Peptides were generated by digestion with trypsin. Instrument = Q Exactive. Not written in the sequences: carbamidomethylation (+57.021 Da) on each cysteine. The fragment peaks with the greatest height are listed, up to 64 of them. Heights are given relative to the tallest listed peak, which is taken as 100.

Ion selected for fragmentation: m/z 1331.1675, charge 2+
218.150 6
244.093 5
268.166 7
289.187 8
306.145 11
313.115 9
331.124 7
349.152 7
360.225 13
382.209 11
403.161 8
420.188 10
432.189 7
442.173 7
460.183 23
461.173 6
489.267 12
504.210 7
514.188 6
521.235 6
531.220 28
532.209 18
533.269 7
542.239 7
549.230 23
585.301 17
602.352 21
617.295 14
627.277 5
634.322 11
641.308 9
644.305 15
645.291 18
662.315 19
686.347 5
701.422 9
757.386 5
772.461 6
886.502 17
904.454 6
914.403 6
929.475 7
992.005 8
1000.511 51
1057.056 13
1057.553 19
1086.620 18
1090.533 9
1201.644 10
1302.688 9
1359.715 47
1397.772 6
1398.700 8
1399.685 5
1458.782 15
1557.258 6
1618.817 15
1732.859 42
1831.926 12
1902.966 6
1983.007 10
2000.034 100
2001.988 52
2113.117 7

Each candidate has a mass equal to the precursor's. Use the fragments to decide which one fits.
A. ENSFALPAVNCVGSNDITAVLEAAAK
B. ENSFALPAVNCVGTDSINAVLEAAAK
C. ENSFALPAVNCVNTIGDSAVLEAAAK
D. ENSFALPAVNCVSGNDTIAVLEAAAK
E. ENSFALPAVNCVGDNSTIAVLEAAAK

Candidate B, ENSFALPAVNCVGTDSINAVLEAAAK.

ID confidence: 0.99
Annotated peaks:
y2 218.150
b2 244.093
PAV internal 268.166
y3 289.187
SFA internal 306.145
b3-H2O 313.115
b3 331.124
NSF internal 349.152
y4 360.225
PAVN internal 382.209
NSFA internal 420.188
b4-H2O 460.183
b4-NH3 461.173
y5 489.267
a5 521.235
b5-H2O 531.220
b5-NH3 532.209
PAVNC internal 542.239
b5 549.230
y6 602.352
a6 634.322
PAVNCV internal 641.308
b6-H2O 644.305
b6-NH3 645.291
b6 662.315
y7 701.422
y8 772.461
y9 886.502
b9 929.475
y20-NH3(2+) 992.005
y20(2+) 1000.511
y21(2+) 1057.056
y21(2+) isotope 1057.553
y11 1086.620
y12 1201.644
y13 1302.688
y14 1359.715
y15 1458.782
y16 1618.817
y17 1732.859
y18 1831.926
y19 1902.966
y20-NH3 1983.007
y20 2000.034
y21 2113.117